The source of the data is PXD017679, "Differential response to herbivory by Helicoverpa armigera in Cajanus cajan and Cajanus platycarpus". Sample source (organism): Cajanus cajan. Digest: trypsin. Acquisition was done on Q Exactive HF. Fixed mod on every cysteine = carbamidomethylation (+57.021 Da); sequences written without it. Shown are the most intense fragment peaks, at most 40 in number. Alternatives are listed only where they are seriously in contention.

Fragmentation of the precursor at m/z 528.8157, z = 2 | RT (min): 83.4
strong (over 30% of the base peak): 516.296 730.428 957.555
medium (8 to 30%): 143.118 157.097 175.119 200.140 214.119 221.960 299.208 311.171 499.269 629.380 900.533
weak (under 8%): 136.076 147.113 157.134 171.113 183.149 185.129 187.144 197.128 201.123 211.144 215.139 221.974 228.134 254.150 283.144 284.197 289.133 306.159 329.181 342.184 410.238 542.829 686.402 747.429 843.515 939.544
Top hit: VGGITLPIMR
Estimated confidence: 99%
Mods: none; Precursor mass error: +0.7 ppm; Matched intensity: 80%; Bonds covered: 8 of 9; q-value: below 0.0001; Organism: Cajanus cajan; Neutral mass: 1055.617 Da; Order not shown by the fragments: P7-I8
Interpreted peaks:
143.12: internal GI-CO
157.10: b2
171.11: internal GI
175.12: y1
183.15: internal LP-CO
187.14: internal IT-CO
197.13: internal IT-H2O
211.14: internal LP
214.12: b3
215.14: internal IT
228.13: internal GGI
289.13: y2-NH3
306.16: y2
329.18: internal GGIT
342.18: internal PIM
410.24: b5-H2O
499.27: y4-NH3
516.30: y4
629.38: y5
730.43: y6
843.52: y7
900.53: y8
939.54: y9-H2O
957.56: y9